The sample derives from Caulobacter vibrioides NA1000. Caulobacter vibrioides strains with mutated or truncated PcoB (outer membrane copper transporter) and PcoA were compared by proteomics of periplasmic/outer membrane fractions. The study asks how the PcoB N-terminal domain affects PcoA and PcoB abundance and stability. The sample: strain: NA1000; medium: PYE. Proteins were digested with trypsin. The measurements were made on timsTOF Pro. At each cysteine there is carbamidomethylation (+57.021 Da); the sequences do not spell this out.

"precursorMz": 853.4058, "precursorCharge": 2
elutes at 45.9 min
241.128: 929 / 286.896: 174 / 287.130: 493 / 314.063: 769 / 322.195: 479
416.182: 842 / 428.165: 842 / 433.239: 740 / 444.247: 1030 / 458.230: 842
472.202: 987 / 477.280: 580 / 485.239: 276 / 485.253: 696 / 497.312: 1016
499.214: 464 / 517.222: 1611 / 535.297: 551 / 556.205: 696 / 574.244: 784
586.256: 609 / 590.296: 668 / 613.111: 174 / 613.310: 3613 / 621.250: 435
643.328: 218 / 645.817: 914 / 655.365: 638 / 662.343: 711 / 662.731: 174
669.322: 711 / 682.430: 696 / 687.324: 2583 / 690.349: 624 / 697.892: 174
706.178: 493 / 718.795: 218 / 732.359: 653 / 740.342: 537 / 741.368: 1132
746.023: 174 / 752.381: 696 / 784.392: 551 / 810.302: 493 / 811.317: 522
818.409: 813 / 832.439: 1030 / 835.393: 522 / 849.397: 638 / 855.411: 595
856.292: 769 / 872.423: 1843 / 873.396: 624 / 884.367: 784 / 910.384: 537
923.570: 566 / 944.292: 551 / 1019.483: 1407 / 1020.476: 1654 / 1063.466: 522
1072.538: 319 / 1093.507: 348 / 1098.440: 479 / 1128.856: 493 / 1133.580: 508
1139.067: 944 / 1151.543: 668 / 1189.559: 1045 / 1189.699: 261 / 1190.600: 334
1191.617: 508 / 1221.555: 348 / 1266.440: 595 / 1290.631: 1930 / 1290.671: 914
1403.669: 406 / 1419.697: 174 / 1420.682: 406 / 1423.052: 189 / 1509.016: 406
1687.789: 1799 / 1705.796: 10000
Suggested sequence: SGAAETGLFMQQYFR, 0.99
Precursor mass error: +2.4 ppm; Backbone bonds with an ion: 9 of 14; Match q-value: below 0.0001; Residues whose order the peaks leave open: S1-A4, Y13-R15
Fragment annotation: b4 287.130, b5 416.182, y3 485.253, b6-H2O 499.214, b6 517.222, b7 574.244, y4 613.310, y10 2+ 645.817, b8-H2O 669.322, b8 687.324, y5 741.368, y6 872.423, y7 1019.483, b11 1093.507, y9 1189.559, b12 1221.555, y10 1290.631, y11 1419.697, parent 1705.796